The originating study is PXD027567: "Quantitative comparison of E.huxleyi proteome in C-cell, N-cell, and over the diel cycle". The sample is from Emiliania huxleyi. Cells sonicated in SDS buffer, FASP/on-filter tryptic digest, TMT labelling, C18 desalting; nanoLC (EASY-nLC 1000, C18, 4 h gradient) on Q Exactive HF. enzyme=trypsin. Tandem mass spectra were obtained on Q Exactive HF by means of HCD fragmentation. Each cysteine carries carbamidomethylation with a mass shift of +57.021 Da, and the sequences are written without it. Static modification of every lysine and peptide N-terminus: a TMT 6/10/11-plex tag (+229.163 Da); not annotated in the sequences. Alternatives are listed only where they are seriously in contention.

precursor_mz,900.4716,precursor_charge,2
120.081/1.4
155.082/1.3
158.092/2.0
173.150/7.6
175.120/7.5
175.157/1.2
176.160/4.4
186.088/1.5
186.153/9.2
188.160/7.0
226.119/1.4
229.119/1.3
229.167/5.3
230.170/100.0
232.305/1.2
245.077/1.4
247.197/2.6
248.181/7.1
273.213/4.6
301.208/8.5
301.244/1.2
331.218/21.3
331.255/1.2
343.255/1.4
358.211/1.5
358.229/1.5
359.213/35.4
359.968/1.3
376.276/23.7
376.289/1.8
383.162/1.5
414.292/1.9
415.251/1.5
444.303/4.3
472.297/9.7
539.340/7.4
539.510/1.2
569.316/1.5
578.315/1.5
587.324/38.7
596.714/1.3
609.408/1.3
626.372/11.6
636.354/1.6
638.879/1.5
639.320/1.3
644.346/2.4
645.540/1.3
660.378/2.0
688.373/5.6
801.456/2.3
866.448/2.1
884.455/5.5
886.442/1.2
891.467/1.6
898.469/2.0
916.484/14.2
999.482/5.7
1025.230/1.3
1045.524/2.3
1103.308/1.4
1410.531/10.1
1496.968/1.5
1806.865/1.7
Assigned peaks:
230.170 cleaved tag
587.324 b3
359.213 b1
376.276 y1
331.218 a1
916.484 b6
626.372 y3
472.297 b2
539.340 y2
999.482 y6
688.373 b4
884.455 y5
444.303 a2
1045.524 b7
801.456 b5
866.448 y5-18
660.378 a4
898.469 b6-18
891.467 precursor-18^2
569.316 b3-18
245.077 internal DE
229.119 internal LD
Possible sequences: {"ELDTLDEESYK": "confident, 99%"}
Elemental formula: C73[13C]8H128N14[15N]2O29
Matched intensity: 72%
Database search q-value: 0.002
Precursor neutral mass: 1798.929 Da
Specificity: one end was not made by the enzyme
Order not shown by the fragments: none